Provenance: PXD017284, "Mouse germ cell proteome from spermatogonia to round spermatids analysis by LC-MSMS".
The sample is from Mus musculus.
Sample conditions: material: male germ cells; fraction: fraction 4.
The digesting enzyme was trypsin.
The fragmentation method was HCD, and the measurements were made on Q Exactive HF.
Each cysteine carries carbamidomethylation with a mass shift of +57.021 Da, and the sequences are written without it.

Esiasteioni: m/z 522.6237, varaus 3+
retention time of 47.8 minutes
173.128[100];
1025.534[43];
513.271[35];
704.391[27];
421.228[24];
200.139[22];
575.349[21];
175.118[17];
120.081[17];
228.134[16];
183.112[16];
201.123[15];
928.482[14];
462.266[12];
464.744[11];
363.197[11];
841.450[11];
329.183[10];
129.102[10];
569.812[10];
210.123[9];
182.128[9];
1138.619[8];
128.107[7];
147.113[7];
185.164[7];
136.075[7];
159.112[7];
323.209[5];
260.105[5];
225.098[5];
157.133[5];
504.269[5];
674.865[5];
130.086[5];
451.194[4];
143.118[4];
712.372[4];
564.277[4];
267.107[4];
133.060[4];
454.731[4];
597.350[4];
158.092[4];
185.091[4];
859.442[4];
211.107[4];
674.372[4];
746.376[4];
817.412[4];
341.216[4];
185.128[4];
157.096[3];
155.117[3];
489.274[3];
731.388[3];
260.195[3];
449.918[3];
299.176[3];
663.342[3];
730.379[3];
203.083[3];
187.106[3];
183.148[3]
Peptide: SIQVLPSHELVSTR (prob. 99%)
Monoisotopic mass: 1564.8573 Da; Error: -5.1 ppm; Explained intensity: 75%; From protein: 1-phosphatidylinositol 3-phosphate 5-kinase (Pikfyve, Q9Z1T6)
Peak assignments: 157.10 -> PS-28 internal | 158.09 -> y(1)-17 | 159.11 -> VS-28 internal | 173.13 -> a(2) | 175.12 -> y(1) | 183.11 -> b(2)-18 | 185.09 -> PS internal | 187.11 -> VS internal | 200.14 -> QV-28 internal | 201.12 -> b(2) | 225.10 -> SH internal | 228.13 -> QV internal | 267.11 -> HE internal | 329.18 -> b(3) | 341.22 -> IQV internal | 363.20 -> y(3) | 421.23 -> y(7)(2+) | 451.19 -> PSHE internal | 462.27 -> y(4) | 464.74 -> y(8)(2+) | 504.27 -> y(9)-18(2+) | 513.27 -> y(9)(2+) | 564.28 -> PSHEL internal | 569.81 -> y(10)(2+) | 575.35 -> y(5) | 663.34 -> PSHELV internal | 674.37 -> y(12)-18(2+) | 674.87 -> y(12)-17(2+) | 704.39 -> y(6) | 841.45 -> y(7) | 928.48 -> y(8) | 1025.53 -> y(9) | 1138.62 -> y(10)